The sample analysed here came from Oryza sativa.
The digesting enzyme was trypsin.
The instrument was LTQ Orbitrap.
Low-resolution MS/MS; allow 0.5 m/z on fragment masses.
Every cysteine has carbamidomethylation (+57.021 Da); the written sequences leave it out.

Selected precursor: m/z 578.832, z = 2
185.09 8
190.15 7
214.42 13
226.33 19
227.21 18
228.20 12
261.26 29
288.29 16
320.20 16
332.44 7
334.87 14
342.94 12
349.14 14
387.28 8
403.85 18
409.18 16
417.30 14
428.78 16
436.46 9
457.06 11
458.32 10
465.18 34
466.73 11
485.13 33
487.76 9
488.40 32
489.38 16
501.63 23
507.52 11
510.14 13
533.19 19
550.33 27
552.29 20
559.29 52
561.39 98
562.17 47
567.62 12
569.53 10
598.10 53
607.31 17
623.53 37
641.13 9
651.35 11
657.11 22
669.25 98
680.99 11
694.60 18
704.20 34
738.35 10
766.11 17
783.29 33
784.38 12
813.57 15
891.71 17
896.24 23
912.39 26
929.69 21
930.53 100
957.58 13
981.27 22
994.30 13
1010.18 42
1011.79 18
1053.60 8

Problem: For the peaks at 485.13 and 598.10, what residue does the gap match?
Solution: Measured gap 112.97 versus residue mass 113.08: a match to leucine or isoleucine (L/I).

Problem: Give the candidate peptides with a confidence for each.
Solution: LIEELANLNK
ID confidence: firm

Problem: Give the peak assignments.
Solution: 261.26 = y2, 485.13 = b4, 488.40 = y4, 559.29 = y5, 598.10 = b5, 651.35 = b6-H2O, 669.25 = b6, 783.29 = b7, 784.38 = b7 M+1, 896.24 = b8, 912.39 = y8-H2O, 930.53 = y8, 1010.18 = b9